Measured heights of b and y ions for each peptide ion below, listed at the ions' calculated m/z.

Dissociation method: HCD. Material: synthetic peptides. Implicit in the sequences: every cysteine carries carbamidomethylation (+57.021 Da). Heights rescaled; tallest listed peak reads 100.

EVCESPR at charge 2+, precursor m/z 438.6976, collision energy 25
747.345 Th / 2 y_6, 648.277 Th / 100 y_5, 488.246 Th / 59 y_4
374.176 Th / 6 y_6²⁺, 359.204 Th / 60 y_3, 324.642 Th / 83 y_5²⁺
272.172 Th / 25 y_2, 229.118 Th / 11 b_2, 175.119 Th / 10 y_1

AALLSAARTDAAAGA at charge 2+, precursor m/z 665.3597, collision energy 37
1187.638 Th / 8 y_13, 1183.643 Th / 10 b_13, 1112.606 Th / 32 b_12
1074.554 Th / 33 y_12, 1041.569 Th / 31 b_11, 970.532 Th / 45 b_10
961.470 Th / 100 y_11, 874.438 Th / 29 y_10, 803.401 Th / 21 y_9
754.457 Th / 6 b_8, 732.363 Th / 8 y_8, 629.841 Th / 3 y_14²⁺
527.319 Th / 2 b_6, 485.769 Th / 5 b_10²⁺, 456.282 Th / 5 b_5
369.250 Th / 6 b_4, 289.151 Th / 3 y_4, 256.166 Th / 96 b_3
218.114 Th / 19 y_3, 147.076 Th / 48 y_2, 143.081 Th / 38 b_2

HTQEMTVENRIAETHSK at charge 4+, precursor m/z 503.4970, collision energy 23
758.383 Th / 8 y_13²⁺, 728.303 Th / 11 b_6, 692.863 Th / 100 y_12²⁺
672.331 Th / 3 y_6, 670.325 Th / 1 b_11²⁺, 642.339 Th / 67 y_11²⁺
627.255 Th / 20 b_5, 613.783 Th / 2 b_10²⁺, 601.294 Th / 2 y_5
592.805 Th / 73 y_10²⁺, 528.283 Th / 15 y_9²⁺, 505.924 Th / 4 y_13³⁺
496.215 Th / 66 b_4, 472.251 Th / 3 y_4, 462.244 Th / 12 y_12³⁺
428.562 Th / 12 y_11³⁺, 395.539 Th / 2 y_10³⁺, 367.172 Th / 5 b_3
364.655 Th / 15 b_6²⁺, 314.131 Th / 4 b_5²⁺, 248.611 Th / 4 b_4²⁺
239.114 Th / 2 b_2, 234.145 Th / 2 y_2

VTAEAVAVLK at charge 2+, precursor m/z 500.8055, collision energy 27
901.535 Th / 33 y_9, 800.488 Th / 100 y_8, 729.451 Th / 31 y_7
642.346 Th / 2 b_7, 600.408 Th / 25 y_6, 529.371 Th / 9 y_5
472.240 Th / 3 b_5, 451.271 Th / 10 y_9²⁺, 430.302 Th / 8 y_4
401.203 Th / 3 b_4, 400.747 Th / 4 y_8²⁺, 359.265 Th / 3 y_3
272.160 Th / 1 b_3, 260.197 Th / 5 y_2, 201.123 Th / 43 b_2
147.113 Th / 3 y_1

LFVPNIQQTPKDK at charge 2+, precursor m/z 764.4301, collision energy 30
1267.700 Th / 7 y_11, 1168.632 Th / 86 y_10, 1071.579 Th / 7 y_9
957.536 Th / 9 y_8, 844.452 Th / 9 y_7, 716.394 Th / 6 y_6
684.408 Th / 1 b_6, 634.354 Th / 25 y_11²⁺, 588.335 Th / 6 y_5
584.820 Th / 100 y_10²⁺, 536.293 Th / 4 y_9²⁺, 487.287 Th / 16 y_4
390.235 Th / 1 y_3, 360.228 Th / 8 b_3, 262.140 Th / 4 y_2
261.160 Th / 90 b_2, 147.113 Th / 3 y_1

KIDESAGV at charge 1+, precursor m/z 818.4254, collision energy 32
701.346 Th / 45 b_7, 644.325 Th / 100 b_6, 577.246 Th / 12 y_6
573.288 Th / 40 b_5, 486.256 Th / 50 b_4, 357.213 Th / 74 b_3
333.177 Th / 12 y_4, 246.145 Th / 18 y_3, 242.186 Th / 16 b_2
175.108 Th / 15 y_2

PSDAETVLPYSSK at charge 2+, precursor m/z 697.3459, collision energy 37
1296.632 Th / 5 y_12, 1209.600 Th / 4 y_11, 1094.573 Th / 3 y_10
1023.536 Th / 5 y_9, 894.493 Th / 12 y_8, 813.399 Th / 3 b_8
793.445 Th / 5 y_7, 700.315 Th / 4 b_7, 694.377 Th / 25 y_6
601.246 Th / 6 b_6, 581.293 Th / 100 y_5, 500.199 Th / 13 b_5
484.240 Th / 10 y_4, 371.156 Th / 15 b_4, 321.177 Th / 28 y_3
300.119 Th / 39 b_3, 234.145 Th / 9 y_2, 185.092 Th / 12 b_2
147.113 Th / 8 y_1